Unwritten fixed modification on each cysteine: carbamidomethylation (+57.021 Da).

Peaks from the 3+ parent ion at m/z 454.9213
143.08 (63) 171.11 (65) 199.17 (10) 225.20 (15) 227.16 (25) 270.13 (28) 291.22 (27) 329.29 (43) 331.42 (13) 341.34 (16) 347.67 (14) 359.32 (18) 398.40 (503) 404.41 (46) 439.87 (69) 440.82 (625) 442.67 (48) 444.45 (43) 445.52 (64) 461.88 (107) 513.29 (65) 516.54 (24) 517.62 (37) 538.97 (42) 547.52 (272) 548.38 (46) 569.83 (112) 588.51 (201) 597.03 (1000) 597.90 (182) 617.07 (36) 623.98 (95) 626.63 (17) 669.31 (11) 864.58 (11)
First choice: GIVK(carb)DIIHDPGR
P(correct): 0.90
Mods: carbamylation on K4
Chemical formula: C59H99N19O18
Error: +0.4 ppm
Neutral mass: 1361.742 Da
Peak labels: y(3)+ = 329.29; y(4)+ = 444.45; y(5)++ = 291.22; y(7)++ = 404.41; y(8)++ = 461.88; y(9)++ = 547.52; y(10)++ = 597.03; y(10)+++ = 398.40; b(2)+ = 171.11; b(3)+ = 270.13; b(6)+ = 669.31; a(2)+ = 143.08

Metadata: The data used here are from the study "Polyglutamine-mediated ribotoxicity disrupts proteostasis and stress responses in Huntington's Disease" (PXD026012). The study covers Homo sapiens and Mus musculus. The sample: method: CID, ion trap MS/MS peak list (MaxQuant). The protease here was trypsin. Fragment masses are of low resolution, good to about 0.5 m/z.